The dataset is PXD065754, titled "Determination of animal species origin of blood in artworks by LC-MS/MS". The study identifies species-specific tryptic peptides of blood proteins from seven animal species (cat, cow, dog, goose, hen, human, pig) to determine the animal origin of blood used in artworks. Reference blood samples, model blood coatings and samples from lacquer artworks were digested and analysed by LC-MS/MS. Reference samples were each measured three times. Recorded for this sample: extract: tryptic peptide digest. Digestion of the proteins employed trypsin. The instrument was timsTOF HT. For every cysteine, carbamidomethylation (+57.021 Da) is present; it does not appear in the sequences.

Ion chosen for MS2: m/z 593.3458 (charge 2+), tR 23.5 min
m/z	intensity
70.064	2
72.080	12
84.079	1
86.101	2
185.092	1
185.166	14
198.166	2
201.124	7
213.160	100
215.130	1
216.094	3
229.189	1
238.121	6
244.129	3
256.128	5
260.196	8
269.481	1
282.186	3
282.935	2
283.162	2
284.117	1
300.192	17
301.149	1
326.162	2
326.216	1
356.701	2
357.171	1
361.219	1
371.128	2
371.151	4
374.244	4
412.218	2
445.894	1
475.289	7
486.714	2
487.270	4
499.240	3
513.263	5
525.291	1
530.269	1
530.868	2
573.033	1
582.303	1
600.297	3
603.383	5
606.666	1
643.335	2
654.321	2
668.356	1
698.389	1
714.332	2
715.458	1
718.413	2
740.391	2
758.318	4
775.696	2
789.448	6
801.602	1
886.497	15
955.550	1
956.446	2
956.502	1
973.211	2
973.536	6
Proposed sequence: VLSPADKTNIK
Assignment confidence: secure, 99%
PTMs: none | Elemental formula: C52H92N14O17 | Theoretical neutral mass: 1184.6765 Da | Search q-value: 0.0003 | Observed mass: 1184.677 Da | Residues whose order the peaks leave open: V1-L2, I10-K11
Annotation:
260.196 y2+
374.244 y3+
475.289 y4+
603.383 y5+
718.413 y6+
789.448 y7+
886.497 y8+
973.536 y9+
487.270 y9++
213.160 b2+
300.192 b3+
956.502 y9-NH3+
282.186 b3-H2O+
185.166 a2+
185.092 internal SP
201.124 internal LS
238.121 internal SPA-H2O
244.129 internal DK
256.128 internal SPA
412.218 internal PADK
70.064 imm P
72.080 imm V